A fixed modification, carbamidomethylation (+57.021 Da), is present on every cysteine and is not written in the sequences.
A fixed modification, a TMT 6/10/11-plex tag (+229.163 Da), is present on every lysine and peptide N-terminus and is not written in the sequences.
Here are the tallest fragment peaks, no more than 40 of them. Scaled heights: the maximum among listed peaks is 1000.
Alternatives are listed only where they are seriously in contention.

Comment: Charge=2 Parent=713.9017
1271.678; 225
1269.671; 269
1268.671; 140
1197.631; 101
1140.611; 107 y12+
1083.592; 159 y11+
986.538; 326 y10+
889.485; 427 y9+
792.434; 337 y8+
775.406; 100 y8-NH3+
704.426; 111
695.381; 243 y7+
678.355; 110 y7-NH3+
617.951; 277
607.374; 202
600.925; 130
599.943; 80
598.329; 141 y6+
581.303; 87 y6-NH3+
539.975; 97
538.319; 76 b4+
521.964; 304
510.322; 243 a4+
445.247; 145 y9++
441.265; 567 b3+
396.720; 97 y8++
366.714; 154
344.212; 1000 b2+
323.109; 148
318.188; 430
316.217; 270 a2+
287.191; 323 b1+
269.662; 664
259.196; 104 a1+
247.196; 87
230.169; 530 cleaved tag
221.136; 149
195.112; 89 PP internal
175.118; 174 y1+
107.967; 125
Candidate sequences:
#1 GGPPPPPPPATGR: near certain
Elemental formula: C62[13C]4H104N17[15N]O17
Calculated mass: 1425.7931 Da
Share of listed intensity explained: 61%
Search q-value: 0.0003
Protein match: Actin nucleation-promoting factor WAS (Was, P70315)
Residues: 382-394
Taxon: Mus musculus

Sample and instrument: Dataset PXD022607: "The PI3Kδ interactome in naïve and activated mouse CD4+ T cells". This sample is of Mus musculus origin. Sample details: material: CD4+ T cell blasts; extract: streptavidin affinity purification; mixed: p110δ-AviTag vs control pull-down, unstimulated vs TCR-stimulated. The protein sample was treated with trypsin for digestion. The fragmentation method was HCD, and the measurements were made on Q Exactive Plus.